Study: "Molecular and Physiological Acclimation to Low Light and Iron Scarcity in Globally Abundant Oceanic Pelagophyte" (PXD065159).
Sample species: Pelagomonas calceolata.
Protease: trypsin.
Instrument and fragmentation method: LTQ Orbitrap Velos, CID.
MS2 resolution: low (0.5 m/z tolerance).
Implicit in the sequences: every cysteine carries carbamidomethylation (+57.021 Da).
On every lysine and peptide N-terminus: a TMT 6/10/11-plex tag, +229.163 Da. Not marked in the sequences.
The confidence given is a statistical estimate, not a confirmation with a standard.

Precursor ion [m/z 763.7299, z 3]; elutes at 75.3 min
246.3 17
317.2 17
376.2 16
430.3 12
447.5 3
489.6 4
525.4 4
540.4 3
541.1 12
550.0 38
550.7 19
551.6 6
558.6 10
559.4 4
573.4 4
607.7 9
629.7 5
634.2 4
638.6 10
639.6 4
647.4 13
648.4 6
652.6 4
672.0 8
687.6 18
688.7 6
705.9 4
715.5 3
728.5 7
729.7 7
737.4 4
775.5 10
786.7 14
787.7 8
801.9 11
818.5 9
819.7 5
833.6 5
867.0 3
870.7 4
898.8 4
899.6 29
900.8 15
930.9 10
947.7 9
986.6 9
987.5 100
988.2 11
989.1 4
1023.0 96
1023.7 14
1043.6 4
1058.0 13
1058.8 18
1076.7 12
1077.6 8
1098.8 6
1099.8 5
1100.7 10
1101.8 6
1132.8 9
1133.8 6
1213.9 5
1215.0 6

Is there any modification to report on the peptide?
No, none.

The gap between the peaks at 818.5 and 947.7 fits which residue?
A difference of 129.2 is observed; it matches glutamate (E), residue mass 129.0.

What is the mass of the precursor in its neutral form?
A neutral mass of 2288.168 Da follows from (m/z − 1.00728) × 3.

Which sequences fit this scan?
LGEWAISGGIEEMEQLAAR 0.99

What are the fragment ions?
b16++ (987.5), b17++ (1023.0), b6 (899.6), y2 (246.3), y3 (317.2), b6 13C (900.8), b5 (786.7), b18++ (1058.0), y9 (1076.7), y4 (430.3), b13++ (801.9), b15++ (930.9), b9 (1100.7), y5 (558.6), y7 (818.5), b10++ (607.7), b7 (986.6), y8 (947.7), b11++ (672.0), b5 13C (787.7), y9 13C (1077.6), b9 13C (1101.8), b10 (1213.9), y7 13C (819.7), y12++ (652.6), b8 (1043.6), y5-H2O (540.4), b4 (715.5)

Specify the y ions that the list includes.
y2, y3, y4, y5, y7, y8, y9 and y12.